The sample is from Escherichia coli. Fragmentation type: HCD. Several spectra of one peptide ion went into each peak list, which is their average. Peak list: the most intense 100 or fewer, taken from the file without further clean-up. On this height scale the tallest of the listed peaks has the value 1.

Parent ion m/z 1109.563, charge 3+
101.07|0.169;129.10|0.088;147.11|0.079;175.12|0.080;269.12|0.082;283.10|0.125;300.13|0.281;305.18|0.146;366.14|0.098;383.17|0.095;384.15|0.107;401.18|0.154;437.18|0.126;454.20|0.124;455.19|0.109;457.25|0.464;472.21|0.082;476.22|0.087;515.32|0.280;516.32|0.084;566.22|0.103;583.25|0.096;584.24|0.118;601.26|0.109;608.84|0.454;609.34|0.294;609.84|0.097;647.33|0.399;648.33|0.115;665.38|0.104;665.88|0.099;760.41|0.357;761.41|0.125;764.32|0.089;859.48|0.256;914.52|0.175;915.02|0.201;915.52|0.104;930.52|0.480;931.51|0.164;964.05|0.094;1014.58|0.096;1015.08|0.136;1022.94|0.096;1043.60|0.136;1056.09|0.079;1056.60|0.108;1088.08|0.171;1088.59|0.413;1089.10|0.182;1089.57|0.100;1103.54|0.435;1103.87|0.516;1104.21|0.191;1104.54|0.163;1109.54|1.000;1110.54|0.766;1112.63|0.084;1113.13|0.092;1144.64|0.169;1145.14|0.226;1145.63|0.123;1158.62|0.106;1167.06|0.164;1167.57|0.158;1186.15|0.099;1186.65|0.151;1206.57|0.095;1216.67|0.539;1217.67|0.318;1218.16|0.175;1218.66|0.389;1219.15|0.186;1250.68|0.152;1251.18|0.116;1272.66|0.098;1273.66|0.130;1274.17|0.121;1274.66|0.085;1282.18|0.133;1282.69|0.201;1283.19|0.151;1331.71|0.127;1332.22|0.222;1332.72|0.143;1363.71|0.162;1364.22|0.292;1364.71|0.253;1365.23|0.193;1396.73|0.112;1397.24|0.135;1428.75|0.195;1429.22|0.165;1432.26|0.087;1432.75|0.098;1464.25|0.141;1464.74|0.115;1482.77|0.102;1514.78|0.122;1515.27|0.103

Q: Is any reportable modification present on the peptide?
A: Yes. The peptide carries the following: oxidation on M9 and oxidation on M11.

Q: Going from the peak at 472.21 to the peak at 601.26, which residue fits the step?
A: The match is glutamate (E): gap 129.05, residue mass 129.04.

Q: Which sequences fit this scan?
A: NGQTAEYQM(ox)IM(ox)TVNATVLIPGRDIYPISAK
Probability correct: 99%
Runners-up: nothing close

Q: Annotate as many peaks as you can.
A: y1 (147.11), y3 (305.18), y5 (515.32), y11 (1216.67), y11++ (608.84), y12++ (665.38), y17++ (914.52), y18++ (964.05), y19++ (1014.58), y20++ (1088.08), y21++ (1144.64), y23++ (1282.18), y24++ (1363.71), b3 (300.13), b4 (401.18), b5 (472.21), b6 (601.26), b7 (764.32), y1-H2O (129.10), y20-CH4SO++ (1056.09), y21-CH4SO++ (1112.63), y23-NH3++ (1273.66), y24-CH4SO++ (1331.71), b3-NH3 (283.10), b4-H2O (383.17), b4-NH3 (384.15), b5-H2O (454.20), b5-NH3 (455.19), b6-H2O (583.25), b6-NH3 (584.24), immonium Q (101.07), y5 isotope (516.32), y11++ isotope (609.34), y11++ 2nd isotope (609.84), y12++ isotope (665.88), y17++ isotope (915.02), y17++ 2nd isotope (915.52), y19++ isotope (1015.08), y20-CH4SO++ isotope (1056.60), y20++ isotope (1088.59), y20++ 2nd isotope (1089.10), y21-CH4SO++ isotope (1113.13), y21++ isotope (1145.14), y21++ 2nd isotope (1145.63), y11 isotope (1217.67), y11 2nd isotope (1218.66), y23-NH3++ isotope (1274.17), y23-NH3++ 2nd isotope (1274.66), y23++ isotope (1282.69), y23++ 2nd isotope (1283.19), y24-CH4SO++ isotope (1332.22), y24-CH4SO++ 2nd isotope (1332.72), y24++ isotope (1364.22), y24++ 2nd isotope (1364.71), y24++ 3rd isotope (1365.23)

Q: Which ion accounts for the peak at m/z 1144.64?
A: It is y21++ at m/z 1144.64: the last 21 residues (IMTVNATVLIPGRDIYPISAK), charge 2+.

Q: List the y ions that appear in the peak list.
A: y1, y3, y5, y11, y12, y17, y18, y19, y20, y21, y23 and y24.